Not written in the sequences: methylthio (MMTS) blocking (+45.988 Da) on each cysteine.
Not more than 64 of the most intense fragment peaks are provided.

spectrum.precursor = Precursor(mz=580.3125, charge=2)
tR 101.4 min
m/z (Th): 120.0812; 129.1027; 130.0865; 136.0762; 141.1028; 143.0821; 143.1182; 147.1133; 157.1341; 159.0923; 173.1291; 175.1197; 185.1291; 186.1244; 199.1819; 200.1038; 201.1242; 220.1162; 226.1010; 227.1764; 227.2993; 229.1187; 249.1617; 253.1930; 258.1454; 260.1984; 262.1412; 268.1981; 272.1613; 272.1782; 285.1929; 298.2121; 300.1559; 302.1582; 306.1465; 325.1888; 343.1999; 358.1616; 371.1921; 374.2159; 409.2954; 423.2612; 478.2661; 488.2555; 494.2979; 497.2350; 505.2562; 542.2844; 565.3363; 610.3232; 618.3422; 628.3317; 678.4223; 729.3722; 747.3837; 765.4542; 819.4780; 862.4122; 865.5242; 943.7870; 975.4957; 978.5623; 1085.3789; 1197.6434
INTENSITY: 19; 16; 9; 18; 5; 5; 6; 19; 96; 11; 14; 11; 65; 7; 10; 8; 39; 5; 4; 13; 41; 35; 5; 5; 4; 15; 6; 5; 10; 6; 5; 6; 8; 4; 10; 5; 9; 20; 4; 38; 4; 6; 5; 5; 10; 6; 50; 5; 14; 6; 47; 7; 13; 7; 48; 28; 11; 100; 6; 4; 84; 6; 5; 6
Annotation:
143.0821: internal-AA
157.1341: a2
175.1197: y1
185.1291: b2
199.1819: internal-LL-28
200.1038: internal-GAA
201.1242: internal-LD-28
227.1764: internal-LL
229.1187: internal-LD
298.2121: b3
358.1616: internal-LDE
374.2159: y4
488.2555: y9^2
505.2562: y5
542.2844: b5
618.3422: y6
729.3722: y7-18
747.3837: y7
862.4122: y8
975.4957: y9
Leading candidate: ALLDELMGAAR
Confidence: 0.99
Mods: none; Chemical formula: C49H86N14O16S; Calculated mass: 1158.6067 Da; Error: +3.2 ppm; Matched intensity: 63%; Cleavages seen: 7 of 10

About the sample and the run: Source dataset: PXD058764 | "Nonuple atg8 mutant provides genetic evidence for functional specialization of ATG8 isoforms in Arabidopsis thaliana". In terms of species, the sample is from Arabidopsis thaliana. Conditions of this sample: strain: Col-0; material: seedlings, 7-day-old; extract: streptavidin pull-down of biotinylated proteins, on-bead trypsin digest. The proteins underwent trypsin digestion. Fragment spectra were generated by HCD and measured on Orbitrap Exploris 480.